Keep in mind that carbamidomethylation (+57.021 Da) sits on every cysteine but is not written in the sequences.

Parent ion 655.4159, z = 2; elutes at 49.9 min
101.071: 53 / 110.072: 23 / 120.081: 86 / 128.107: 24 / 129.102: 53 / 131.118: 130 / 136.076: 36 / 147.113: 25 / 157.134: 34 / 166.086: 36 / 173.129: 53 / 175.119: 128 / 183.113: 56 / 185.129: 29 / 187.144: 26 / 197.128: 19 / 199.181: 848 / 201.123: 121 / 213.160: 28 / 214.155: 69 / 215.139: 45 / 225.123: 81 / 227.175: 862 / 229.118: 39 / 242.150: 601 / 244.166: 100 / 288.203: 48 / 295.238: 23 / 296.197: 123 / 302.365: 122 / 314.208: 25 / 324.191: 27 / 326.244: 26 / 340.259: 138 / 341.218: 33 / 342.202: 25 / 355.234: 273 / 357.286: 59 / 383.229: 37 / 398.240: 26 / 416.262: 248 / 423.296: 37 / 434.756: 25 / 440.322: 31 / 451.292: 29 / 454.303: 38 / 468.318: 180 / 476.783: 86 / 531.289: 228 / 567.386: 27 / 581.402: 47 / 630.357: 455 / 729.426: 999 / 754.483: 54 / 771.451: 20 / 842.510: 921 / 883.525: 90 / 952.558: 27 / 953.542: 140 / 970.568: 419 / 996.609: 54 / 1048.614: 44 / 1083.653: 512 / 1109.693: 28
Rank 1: LILQIVVDQLR
Conf.: 99%
Modified residues: none; Chemical formula: C60H108N16O16; Calculated monoisotopic mass: 1308.8129 Da; Bond coverage: 9 of 10; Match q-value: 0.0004; Observed mass: 1308.817 Da; Residues the ladder does not order: none
Assigned peaks: 729.43 [y6] | 842.51 [y7] | 227.18 [b2] | 199.18 [a2] | 242.15 [int LQ] | 1083.65 [y9] | 630.36 [y5] | 970.57 [y8] | 355.23 [int ILQ] | 416.26 [y3] | 531.29 [y4] | 468.32 [b4] | 953.54 [y8-NH3] | 340.26 [b3] | 175.12 [y1] | 476.78 [y8-H2O 2+] | 214.16 [int LQ-CO] | 101.07 [Q immonium] | 288.20 [y2] | 581.40 [b5] | 454.30 [int LQIV] | 341.22 [int QIV] | 440.32 [a4] | 451.29 [b4-NH3] | 213.16 [int IV] | 952.56 [y8-H2O]

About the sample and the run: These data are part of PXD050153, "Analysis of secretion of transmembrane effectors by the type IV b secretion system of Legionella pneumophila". Origin (species): Legionella pneumophila. Cleaved with trypsin. Measured on Q Exactive (HCD).